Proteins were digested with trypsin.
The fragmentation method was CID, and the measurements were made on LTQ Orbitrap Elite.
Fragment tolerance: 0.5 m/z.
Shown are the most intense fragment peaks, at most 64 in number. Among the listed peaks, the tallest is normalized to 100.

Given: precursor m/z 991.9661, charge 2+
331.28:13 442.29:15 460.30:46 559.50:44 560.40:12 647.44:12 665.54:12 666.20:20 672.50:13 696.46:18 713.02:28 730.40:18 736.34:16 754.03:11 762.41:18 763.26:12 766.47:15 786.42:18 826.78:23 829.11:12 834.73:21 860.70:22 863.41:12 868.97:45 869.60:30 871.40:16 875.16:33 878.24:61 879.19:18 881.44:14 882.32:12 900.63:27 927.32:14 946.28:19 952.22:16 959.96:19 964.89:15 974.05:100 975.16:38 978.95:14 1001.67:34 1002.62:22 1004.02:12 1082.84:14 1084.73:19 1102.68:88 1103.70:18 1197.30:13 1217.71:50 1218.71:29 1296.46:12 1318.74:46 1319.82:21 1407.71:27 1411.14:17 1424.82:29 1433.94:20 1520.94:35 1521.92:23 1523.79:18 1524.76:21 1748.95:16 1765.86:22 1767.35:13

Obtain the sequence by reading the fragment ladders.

The neutral mass is 1981.918 Da for the 2+ precursor at m/z 991.9661.

From a start of water plus a proton (19.018), the y ions read from the C-terminal end:
y ion 331.28: +312.26 = possibly R + R
y ion 460.30: +129.02 = E
y ion 559.50: +99.20 = V
y ion 672.50: +113.00 = L/I
y ion 786.42: +113.92 = N
y ion 900.63: +114.21 = N
y ion 1001.67: +101.04 = T
y ion 1102.68: +101.01 = T
y ion 1217.71: +115.03 = D
y ion 1318.74: +101.03 = T
y ion 1433.94: +115.20 = D
y ion 1520.94: +87.00 = S
Final y -> MH+: 461.98 = an open gap

We read the b series from the N-terminus, starting from a proton (1.007):
b ion 766.47: +765.46 = an open gap
b ion 881.44: +114.97 = D
b ion 1424.82: +543.38 = an open gap
b ion 1523.79: +98.97 = V
b ion 1765.86: +242.07 = a gap that could be E + L/I, or K/Q + N
Gap from the last b ion to MH+ - H2O: 199.05 = a gap that could be A + K/Q

Between the cleavages of b 1765.86 and y 331.28, by the precursor mass: 113.21 = L/I

Result: {461.98}SDTDTTNNLVEL{199.05}, incomplete where a mass is shown. L stands for leucine or isoleucine, which have the same mass.

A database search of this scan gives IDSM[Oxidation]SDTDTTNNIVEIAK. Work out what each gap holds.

Gap 461.98 -> IDSM[Oxidation] (462.178)
Gap 199.05 -> AK (199.132)
Its calculated mass is 1981.915 Da, and the precursor gives 1981.918.

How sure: confident
Peak assignments: 331.28 y3, 460.30 y4, 559.50 y5, 560.40 y5+i, 672.50 y6, 766.47 b7, 786.42 y7, 834.73 y15^2, 863.41 b8-18, 868.97 y16-18^2, 878.24 y16^2, 881.44 b8, 900.63 y8, 1001.67 y9, 1002.62 y9+i, 1084.73 y10-18, 1102.68 y10, 1103.70 y10+i, 1217.71 y11, 1218.71 y11+i, 1318.74 y12, 1319.82 y12+i, 1407.71 b13-17, 1424.82 b13, 1433.94 y13, 1520.94 y14, 1521.92 y14+i, 1523.79 b14, 1765.86 b16